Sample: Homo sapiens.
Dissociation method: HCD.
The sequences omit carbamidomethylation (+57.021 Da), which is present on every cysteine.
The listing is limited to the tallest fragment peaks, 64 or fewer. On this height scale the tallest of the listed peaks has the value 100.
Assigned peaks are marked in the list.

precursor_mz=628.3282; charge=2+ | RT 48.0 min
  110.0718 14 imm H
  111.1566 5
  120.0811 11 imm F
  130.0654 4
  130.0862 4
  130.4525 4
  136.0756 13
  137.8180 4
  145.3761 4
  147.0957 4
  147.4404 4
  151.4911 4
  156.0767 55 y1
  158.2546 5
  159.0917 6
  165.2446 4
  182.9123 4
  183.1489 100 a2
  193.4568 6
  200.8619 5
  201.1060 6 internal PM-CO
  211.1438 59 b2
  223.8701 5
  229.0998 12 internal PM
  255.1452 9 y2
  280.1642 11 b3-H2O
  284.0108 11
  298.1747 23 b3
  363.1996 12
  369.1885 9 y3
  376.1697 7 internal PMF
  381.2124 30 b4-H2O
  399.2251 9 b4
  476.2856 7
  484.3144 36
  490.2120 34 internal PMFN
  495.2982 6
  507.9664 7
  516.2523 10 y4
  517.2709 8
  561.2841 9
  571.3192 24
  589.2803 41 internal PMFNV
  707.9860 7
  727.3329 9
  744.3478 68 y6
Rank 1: PLSTLPMFNVH
Match probability: 99%
Chemical formula: C58H90N14O15S
Calculated monoisotopic mass: 1254.6431 Da
Error: -1.0 ppm
Cleavages seen: 8 of 10
Protein: Alpha-sarcoglycan (SGCA, Q16586)
Location: 356-366
Residues the ladder does not order: P1-L2, P6-M7